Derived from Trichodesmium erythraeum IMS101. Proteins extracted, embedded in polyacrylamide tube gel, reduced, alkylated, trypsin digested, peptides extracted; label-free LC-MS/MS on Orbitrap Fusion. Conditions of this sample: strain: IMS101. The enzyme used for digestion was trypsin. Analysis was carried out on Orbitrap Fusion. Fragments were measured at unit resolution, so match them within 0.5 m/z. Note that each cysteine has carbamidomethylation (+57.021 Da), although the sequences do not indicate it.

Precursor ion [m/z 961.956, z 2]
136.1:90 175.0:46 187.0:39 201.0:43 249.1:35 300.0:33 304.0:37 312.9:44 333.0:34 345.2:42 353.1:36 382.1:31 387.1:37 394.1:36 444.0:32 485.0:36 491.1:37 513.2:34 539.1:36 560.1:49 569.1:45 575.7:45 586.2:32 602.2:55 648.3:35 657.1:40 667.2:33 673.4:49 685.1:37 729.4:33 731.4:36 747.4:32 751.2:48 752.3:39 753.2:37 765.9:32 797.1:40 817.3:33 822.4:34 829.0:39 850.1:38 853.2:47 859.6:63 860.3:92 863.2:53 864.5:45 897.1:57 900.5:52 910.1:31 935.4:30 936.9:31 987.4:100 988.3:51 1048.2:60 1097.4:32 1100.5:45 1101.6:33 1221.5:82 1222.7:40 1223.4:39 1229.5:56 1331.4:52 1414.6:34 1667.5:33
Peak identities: {"175.0": "y1 +R", "345.2": "y3 +VA", "602.2": "y6 +GEA", "673.4": "y7 +A", "859.6": "y8 +W", "987.4": "y9 +Q", "1100.5": "y10 +I", "586.2": "y11++ +A", "1414.6": "y14 +GEG", "751.2": "y15++ +S", "491.1": "b4-H2O", "394.1": "a3", "136.1": "imm(Y)", "988.3": "y9 13C", "1101.6": "y10 13C"}
Rank 1: (pyro)-QFYSGEGAIQWAGEAVAR
Estimated probability: 99%
Mods: cyclisation to pyroglutamate on the N-terminus
Molecular formula: C87H123N23O27
Matched intensity: 27%
Backbone bonds with an ion: 10 of 17
Protein: Protein splicing site (Tery_0425, Q119D9)
Protein positions: 479-496
Taxon: Trichodesmium erythraeum